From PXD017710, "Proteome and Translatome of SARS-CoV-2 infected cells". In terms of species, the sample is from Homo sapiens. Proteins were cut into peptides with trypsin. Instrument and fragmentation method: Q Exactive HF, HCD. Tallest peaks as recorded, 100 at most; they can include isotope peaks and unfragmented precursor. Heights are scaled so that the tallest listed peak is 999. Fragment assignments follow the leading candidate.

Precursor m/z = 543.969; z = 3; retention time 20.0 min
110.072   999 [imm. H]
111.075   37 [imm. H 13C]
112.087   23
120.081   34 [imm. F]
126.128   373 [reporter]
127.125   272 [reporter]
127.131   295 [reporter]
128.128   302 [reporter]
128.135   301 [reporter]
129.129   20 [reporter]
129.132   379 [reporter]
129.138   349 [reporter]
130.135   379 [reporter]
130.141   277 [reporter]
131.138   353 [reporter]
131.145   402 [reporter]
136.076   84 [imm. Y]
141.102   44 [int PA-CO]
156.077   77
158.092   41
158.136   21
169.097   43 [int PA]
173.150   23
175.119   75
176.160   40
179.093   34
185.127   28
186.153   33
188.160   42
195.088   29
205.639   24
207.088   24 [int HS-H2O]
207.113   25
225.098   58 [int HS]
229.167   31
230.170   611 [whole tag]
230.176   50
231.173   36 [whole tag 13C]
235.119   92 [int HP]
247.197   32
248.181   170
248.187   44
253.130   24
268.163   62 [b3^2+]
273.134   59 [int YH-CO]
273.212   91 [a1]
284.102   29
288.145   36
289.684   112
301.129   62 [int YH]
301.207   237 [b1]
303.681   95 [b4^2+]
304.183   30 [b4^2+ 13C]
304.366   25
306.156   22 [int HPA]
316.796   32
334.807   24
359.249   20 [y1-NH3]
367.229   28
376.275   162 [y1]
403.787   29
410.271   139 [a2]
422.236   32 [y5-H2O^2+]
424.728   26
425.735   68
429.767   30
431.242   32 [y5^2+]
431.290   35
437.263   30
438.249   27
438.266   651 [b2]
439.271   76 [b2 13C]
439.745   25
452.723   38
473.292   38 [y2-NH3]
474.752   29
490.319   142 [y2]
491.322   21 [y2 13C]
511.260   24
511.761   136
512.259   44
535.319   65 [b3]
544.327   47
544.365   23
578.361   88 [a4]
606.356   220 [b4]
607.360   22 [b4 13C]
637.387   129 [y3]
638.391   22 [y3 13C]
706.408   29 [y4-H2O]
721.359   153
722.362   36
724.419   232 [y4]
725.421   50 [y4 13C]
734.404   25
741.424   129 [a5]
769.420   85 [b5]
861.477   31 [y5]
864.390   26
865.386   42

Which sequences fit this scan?
- (+229.16)-AHPAYHSFNK(+229.16) | 0.99

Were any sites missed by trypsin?
None present.